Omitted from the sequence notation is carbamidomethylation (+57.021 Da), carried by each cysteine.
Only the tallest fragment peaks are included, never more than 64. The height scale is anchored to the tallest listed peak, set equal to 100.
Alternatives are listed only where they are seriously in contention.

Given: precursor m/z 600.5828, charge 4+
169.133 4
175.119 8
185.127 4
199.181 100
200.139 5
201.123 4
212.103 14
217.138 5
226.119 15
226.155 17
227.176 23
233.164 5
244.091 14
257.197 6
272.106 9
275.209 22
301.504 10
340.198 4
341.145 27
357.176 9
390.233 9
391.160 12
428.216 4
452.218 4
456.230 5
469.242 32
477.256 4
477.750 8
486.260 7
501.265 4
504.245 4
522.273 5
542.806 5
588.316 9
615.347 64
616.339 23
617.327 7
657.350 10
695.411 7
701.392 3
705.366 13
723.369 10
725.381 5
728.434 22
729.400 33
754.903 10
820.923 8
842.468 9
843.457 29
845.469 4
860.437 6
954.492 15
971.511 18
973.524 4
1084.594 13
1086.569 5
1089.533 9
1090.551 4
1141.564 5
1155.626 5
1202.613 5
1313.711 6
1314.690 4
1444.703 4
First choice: LIPKNEFLMGTALQDLPQDKK (confidence 0.99)
Modifications: none
Chemical formula: C108H179N27O32S
Monoisotopic mass: 2398.2930 Da
Mass error: +3.8 ppm
Bond coverage: 12 of 20
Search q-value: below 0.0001
Stretches of unproven order: P3-E6, L8-M9, G10-T11, P17-Q18
Ion assignments: y2 +KK = 275.209, y3 +D = 390.233, y5 +PQ = 615.347, y6 +L = 728.434, y7 +D = 843.457, y8 +Q = 971.511, y8++ = 486.260, y9 +L = 1084.594, y9++ = 542.806, y10 +A = 1155.626, y12 +GT = 1313.711, y12++ = 657.350, b2 +LI = 227.176, b6 = 695.411, b7 +F = 842.468, y2-H2O = 257.197, y4-NH3 = 501.265, y8-NH3 = 954.492, y8-H2O++ = 477.256, y8-NH3++ = 477.750, a2 = 199.181, AL internal = 185.127, PQ internal = 226.119, PK internal = 226.155, NE internal = 244.091, PKN internal = 340.198, PQD internal = 341.145, LQD internal = 357.176, NEF internal = 391.160, ALQD internal = 428.216, PKNE internal = 469.242, NEFL internal = 504.245

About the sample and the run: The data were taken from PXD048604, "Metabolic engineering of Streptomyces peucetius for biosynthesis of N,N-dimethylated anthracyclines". The analysed material came from Streptomyces peucetius subsp. caesius. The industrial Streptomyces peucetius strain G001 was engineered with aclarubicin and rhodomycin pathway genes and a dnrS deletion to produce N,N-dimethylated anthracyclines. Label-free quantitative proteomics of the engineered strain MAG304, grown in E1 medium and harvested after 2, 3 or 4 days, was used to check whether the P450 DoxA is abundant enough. The peptides come from proteins digested with trypsin. Spectra from Q Exactive HF, fragmentation method HCD.